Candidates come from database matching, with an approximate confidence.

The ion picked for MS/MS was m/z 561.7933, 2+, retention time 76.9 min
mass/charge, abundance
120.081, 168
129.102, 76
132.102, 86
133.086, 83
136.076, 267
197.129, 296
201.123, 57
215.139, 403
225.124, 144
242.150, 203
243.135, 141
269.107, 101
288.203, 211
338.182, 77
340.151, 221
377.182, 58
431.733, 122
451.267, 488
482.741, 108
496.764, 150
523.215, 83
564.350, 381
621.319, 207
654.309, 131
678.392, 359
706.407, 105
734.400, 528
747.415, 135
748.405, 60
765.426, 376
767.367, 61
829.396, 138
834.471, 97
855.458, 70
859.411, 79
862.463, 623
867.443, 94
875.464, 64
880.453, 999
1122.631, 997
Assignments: 880.453 y(7), 451.267 y(3), 215.139 a(2), 564.350 y(4), 765.426 y(6), 678.392 y(5), 136.076 imm Y, 340.151 b(3)-H2O, 288.203 y(2), 225.124 b(2)-H2O, 243.135 b(2), 747.415 y(6)-H2O, 654.309 b(6)-H2O, 132.102 y(1), 748.405 y(6)-NH3
Candidates:
- ELDSNLYRI	very high
Formula: C49H79N13O17
Precursor mass error: +0.3 ppm
Explained intensity: 49%
Bonds covered: 7 of 8
From protein: Myosin-9 (MYH9, P35579)
Position in protein: 748-756
Measured neutral mass: 1121.572 Da

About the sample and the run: The sample is from Homo sapiens. Experimental condition: material: primary tumor tissue (colon); clinical group: colorectal adenocarcinoma; extract: HLA class I peptides (W6/32 immunoprecipitation). Undigested sample; no protease applied. Note that the instrument was Orbitrap Ascend.